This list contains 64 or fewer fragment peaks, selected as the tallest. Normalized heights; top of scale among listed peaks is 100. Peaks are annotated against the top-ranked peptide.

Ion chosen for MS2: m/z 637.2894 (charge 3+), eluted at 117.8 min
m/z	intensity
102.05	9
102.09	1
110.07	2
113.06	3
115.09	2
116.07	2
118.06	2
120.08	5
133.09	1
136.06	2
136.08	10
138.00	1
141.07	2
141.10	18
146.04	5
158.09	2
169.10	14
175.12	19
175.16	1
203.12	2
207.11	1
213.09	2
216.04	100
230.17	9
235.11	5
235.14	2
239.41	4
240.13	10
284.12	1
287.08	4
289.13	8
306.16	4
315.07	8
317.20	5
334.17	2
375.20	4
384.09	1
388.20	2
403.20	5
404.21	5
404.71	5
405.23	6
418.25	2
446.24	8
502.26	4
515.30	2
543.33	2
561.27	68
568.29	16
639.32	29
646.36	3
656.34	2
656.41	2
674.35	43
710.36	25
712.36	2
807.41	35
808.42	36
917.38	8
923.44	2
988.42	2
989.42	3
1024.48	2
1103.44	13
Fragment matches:
imm. E 102.05
imm. Y 136.08
internal PA-CO 141.10
y1-NH3 158.09
internal PA 169.10
y1 175.12
internal AY-CO 207.11
internal DP 213.09
imm. Y(ph) 216.04
intact tag 230.17
internal AY 235.11
internal PAA 240.13
internal ADP 284.12
internal Y(+79.97)A-CO 287.08
y2-NH3 289.13
y2 306.16
internal Y(+79.97)A 315.07
b1 317.20
internal AYV 334.17
y3-NH3 388.20
internal PAAY 403.20
y7(2+) 404.21
y3 405.23
a2 418.25
b2 446.24
internal PAAYV 502.26
b3 561.27
y4 568.29
y5 639.32
a4 646.36
b4-H2O 656.34
b4 674.35
y6 710.36
y7 807.41
y7 isotope 808.42
b5 917.38
b6 988.42
b7 1103.44
Putative peptide: (+229.16)-SEDIY(+79.97)ADPAAYVMR, probability 99%
Formula: C78[13C]4H126N18[15N]O29PS; Theoretical neutral mass: 1908.8532 Da; Precursor error: -3.6 ppm; Matched intensity: 90%; Cleavages seen: 13 of 13; Organism: Mus musculus

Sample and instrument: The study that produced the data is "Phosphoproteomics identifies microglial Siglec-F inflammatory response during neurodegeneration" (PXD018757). Taxon: Mus musculus. Sample details: method: TMT labelled, phosphopeptide enrichment, LC-MS/MS; extract: phosphotyrosine enrichment. Digestion of the proteins employed trypsin. MS2 fragmentation method: HCD.